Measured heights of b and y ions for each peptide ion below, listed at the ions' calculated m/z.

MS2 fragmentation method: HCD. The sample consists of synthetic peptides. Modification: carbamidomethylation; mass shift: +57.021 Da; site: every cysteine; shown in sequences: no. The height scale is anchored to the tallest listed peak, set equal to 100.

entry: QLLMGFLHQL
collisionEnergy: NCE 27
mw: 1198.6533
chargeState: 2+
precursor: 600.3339
moz: [714.393, 958.518, 845.434, 242.150, 355.234, 397.219, 510.303, 657.372, 423.221, 260.160, 534.787, 479.763, 1071.602, 940.507, 470.757, 132.102, 690.364, 543.296, 803.448, 329.190]
abundance: [100, 77, 74, 45, 34, 29, 17, 14, 13, 10, 9, 6, 5, 5, 3, 2, 2, 1, 1, 1]
assignment: ["y6", "y8", "y7", "b2", "b3", "y3", "y4", "y5", "y7++", "y2", "b9++", "y8++", "y9", "b8", "b8++", "y1", "b6", "b5", "b7", "y5++"]

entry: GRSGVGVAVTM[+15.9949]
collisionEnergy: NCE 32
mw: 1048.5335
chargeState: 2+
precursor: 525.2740
moz: [267.101, 166.053, 684.379, 783.447, 613.342, 884.495, 514.273, 366.169, 442.751, 457.252, 342.693, 437.206, 307.174, 214.130, 358.183, 301.162]
abundance: [100, 73, 62, 58, 26, 18, 6, 6, 5, 4, 3, 3, 2, 2, 1, 1]
assignment: ["y2", "y1", "b8", "b9", "b7", "b10", "b6", "y3", "b10++", "b5", "b8++", "y4", "b7++", "b2", "b4", "b3"]

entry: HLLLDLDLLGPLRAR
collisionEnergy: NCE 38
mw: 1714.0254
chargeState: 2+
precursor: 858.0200
moz: [251.150, 175.119, 895.584, 364.234, 562.351, 1123.695, 592.345, 820.456, 448.295, 669.415, 1464.890, 1238.722, 789.490, 477.318]
abundance: [100, 43, 31, 27, 25, 19, 16, 15, 12, 12, 12, 10, 10, 9]
assignment: ["b2", "y1", "y8", "b3", "y10++", "y10", "b5", "b7", "y8++", "y6", "y13", "y11", "y14++", "b4"]

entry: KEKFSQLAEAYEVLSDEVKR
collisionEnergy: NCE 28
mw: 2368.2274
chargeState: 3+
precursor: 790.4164
moz: [733.384, 846.468, 712.856, 945.536, 762.391, 175.119, 566.803, 1074.579, 648.335, 646.352, 1056.552, 992.505, 748.399, 619.325, 531.325, 1237.642, 1132.600, 1121.073, 473.272, 918.971, 423.738, 861.483, 919.962, 932.520, 654.843, 537.793, 1061.563, 754.883, 875.455, 367.196, 1308.679, 818.933, 402.282, 466.764, 719.365, 258.145, 303.214, 620.340, 386.240]
abundance: [100, 89, 49, 40, 38, 33, 31, 29, 23, 22, 20, 18, 17, 17, 16, 15, 13, 13, 12, 12, 11, 11, 10, 9, 9, 9, 9, 9, 8, 7, 7, 7, 6, 6, 5, 5, 5, 5, 5]
assignment: ["y6", "y7", "b12++", "y8", "b13++", "y1", "b10++", "y9", "b11++", "y5", "y18++", "y17++", "b6", "y10++", "y4", "y10", "b10", "y19++", "y8++", "y16++", "y7++", "b7", "b16++", "b8", "y11++", "y9++", "b9", "y13++", "y15++", "y6++", "y11", "b14++", "y3", "b8++", "y12++", "b2", "y2", "b5", "b3"]

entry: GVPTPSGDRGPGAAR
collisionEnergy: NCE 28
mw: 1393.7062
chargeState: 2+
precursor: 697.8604
moz: [619.815, 342.699, 684.390, 175.119, 1220.602, 528.289, 520.765, 711.331, 1238.624, 1040.523, 867.432, 471.267]
abundance: [100, 46, 35, 25, 22, 21, 18, 13, 11, 9, 9, 8]
assignment: ["y13++", "y7++", "y7", "y1", "b14", "y6", "y11++", "b8", "y13", "y11", "b9", "y5"]

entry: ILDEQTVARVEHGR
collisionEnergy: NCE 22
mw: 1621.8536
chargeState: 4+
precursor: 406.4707
moz: [512.786, 576.815, 466.236, 503.930, 462.262, 412.728, 698.850, 641.337, 227.175, 513.783, 369.199, 377.209, 384.879, 342.193, 342.202, 427.893, 700.351, 471.245, 308.510, 599.304, 597.310, 232.140, 185.103, 175.119, 627.838]
abundance: [100, 87, 65, 63, 54, 53, 45, 44, 22, 15, 6, 6, 6, 6, 6, 5, 4, 3, 3, 3, 2, 2, 1, 1, 1]
assignment: ["y9++", "y10++", "y12+++", "y13+++", "y8++", "y7++", "y12++", "y11++", "b2", "b9++", "y3", "y6++", "y10+++", "y9+++", "b3", "y11+++", "b6", "b4", "y8+++", "b5", "y5", "y2", "y3++", "y1", "b11++"]

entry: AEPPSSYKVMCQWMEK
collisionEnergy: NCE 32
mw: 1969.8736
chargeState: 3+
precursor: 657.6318
moz: [837.378, 885.904, 201.087, 788.852, 1012.405, 147.113, 881.364, 1111.473, 407.196, 593.275, 276.155, 745.335, 620.288, 721.334, 701.819, 1239.568, 1402.632, 441.186, 298.140, 1489.664]
abundance: [100, 78, 31, 25, 23, 22, 20, 16, 13, 12, 11, 10, 8, 6, 6, 4, 3, 3, 3, 3]
assignment: ["y13++", "y14++", "b2", "y12++", "y7", "y1", "y6", "y8", "y3", "y4", "y2", "y11++", "y9++", "y5", "y10++", "y9", "y10", "y6++", "b3", "y11"]

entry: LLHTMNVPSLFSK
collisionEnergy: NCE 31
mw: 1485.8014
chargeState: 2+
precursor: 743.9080
moz: [630.824, 678.382, 1123.582, 364.234, 1022.534, 234.145, 809.434, 381.213, 891.493, 465.282, 147.113, 777.451, 710.365, 1260.641, 1106.603, 581.329, 494.297, 687.366, 993.519, 1253.671, 596.323, 1340.703, 227.175, 906.487]
abundance: [100, 93, 58, 57, 41, 38, 35, 30, 22, 18, 13, 11, 11, 11, 8, 7, 7, 6, 6, 5, 5, 3, 3, 2]
assignment: ["y11++", "y6", "y10", "b3", "y9", "y2", "b7", "y3", "y8", "b4", "y1", "y7", "b6", "y11", "b10", "y5", "y4", "y12++", "b9", "b11", "b5", "b12", "b2", "b8"]

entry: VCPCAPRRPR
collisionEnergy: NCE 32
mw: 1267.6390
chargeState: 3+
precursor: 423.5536
moz: [505.277, 585.293, 175.119, 260.106, 272.172, 456.751, 376.736, 341.217]
abundance: [100, 22, 10, 8, 6, 5, 5, 3]
assignment: ["y8++", "y9++", "y1", "b2", "y2", "y7++", "y6++", "y5++"]

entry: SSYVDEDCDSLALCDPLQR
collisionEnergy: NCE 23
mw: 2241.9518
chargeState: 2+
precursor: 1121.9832
moz: [901.456, 788.372, 972.493, 513.314, 628.341, 1342.510, 1271.473, 1455.594, 1034.951, 1085.577, 175.119, 953.419, 338.135, 1172.609, 437.203, 796.300, 1071.357, 1615.625, 1562.694, 1158.389, 1447.667, 1287.636, 303.178, 1730.652, 681.273, 552.230, 903.885, 956.330, 1806.763]
abundance: [100, 85, 84, 65, 43, 33, 24, 23, 18, 16, 16, 15, 15, 14, 13, 12, 12, 12, 11, 10, 10, 10, 10, 9, 9, 8, 7, 4, 4]
assignment: ["y7", "y6", "y8", "y4", "y5", "b12", "b11", "b13", "y17++", "y9", "y1", "y16++", "b3", "y10", "b4", "b7", "b9", "b14", "y13", "b10", "y12", "y11", "y2", "b15", "b6", "b5", "y15++", "b8", "y15"]

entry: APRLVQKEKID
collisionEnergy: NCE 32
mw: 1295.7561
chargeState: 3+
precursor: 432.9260
moz: [537.351, 613.367, 134.045, 438.282, 632.361, 525.825, 665.409, 504.266, 375.224, 325.198, 461.777, 582.367, 247.129, 564.840, 793.504, 922.547, 316.684, 269.179, 760.420, 333.208, 219.645, 397.256, 169.097, 380.714, 163.103, 430.248, 486.790, 859.488]
abundance: [100, 65, 65, 58, 50, 44, 41, 36, 34, 23, 23, 22, 17, 14, 12, 10, 10, 8, 6, 5, 5, 4, 4, 3, 2, 1, 1, 1]
assignment: ["b5", "y10++", "y1", "b4", "y5", "b9++", "b6", "y4", "y3", "b3", "b8++", "b10++", "y2", "y9++", "b7", "b8", "y5++", "b5++", "y6", "b6++", "b4++", "b7++", "b2", "y6++", "b3++", "y7++", "y8++", "y7"]

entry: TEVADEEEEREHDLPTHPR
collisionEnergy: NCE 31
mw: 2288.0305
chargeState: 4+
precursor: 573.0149
moz: [686.987, 231.098, 653.965, 607.331, 944.925, 980.443, 630.286, 304.169, 720.415, 822.890, 887.411, 591.943, 758.369, 835.442, 330.166, 785.319, 360.711, 510.278, 272.172, 175.119, 693.847, 730.002, 401.203, 629.326, 551.275, 727.805, 486.754, 548.929, 409.231]
abundance: [100, 99, 85, 61, 31, 26, 26, 25, 21, 17, 13, 12, 12, 11, 10, 9, 8, 8, 7, 5, 5, 5, 5, 4, 4, 4, 4, 4, 3]
assignment: ["y17+++", "b2", "y16+++", "y5", "y15++", "y16++", "y15+++", "y5++", "y6", "y13++", "y14++", "y14+++", "y12++", "y7", "b3", "b13++", "y6++", "y4", "y2", "y1", "y11++", "y18+++", "b4", "y10++", "y9++", "b12++", "y8++", "y13+++", "y3"]

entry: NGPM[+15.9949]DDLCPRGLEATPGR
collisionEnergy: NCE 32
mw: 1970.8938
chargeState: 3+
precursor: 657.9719
moz: [778.878, 663.851, 721.364, 527.294, 607.309, 852.396, 175.119, 630.321, 501.278, 900.922, 800.426, 329.193, 478.767, 269.124, 430.241, 172.072]
abundance: [100, 58, 54, 47, 42, 28, 16, 10, 9, 9, 4, 4, 4, 4, 3, 2]
assignment: ["y14++", "y12++", "y13++", "y10++", "y11++", "y15++", "y1", "y6", "y5", "y16++", "y8", "y3", "y9++", "b3", "y4", "b2"]

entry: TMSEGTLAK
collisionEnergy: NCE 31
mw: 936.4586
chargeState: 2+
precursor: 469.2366
moz: [705.378, 233.095, 489.303, 618.346, 836.418, 218.150, 331.234, 147.113, 432.282, 320.127, 418.713, 353.193]
abundance: [100, 15, 14, 8, 8, 6, 5, 4, 2, 1, 1, 1]
assignment: ["y7", "b2", "y5", "y6", "y8", "y2", "y3", "y1", "y4", "b3", "y8++", "y7++"]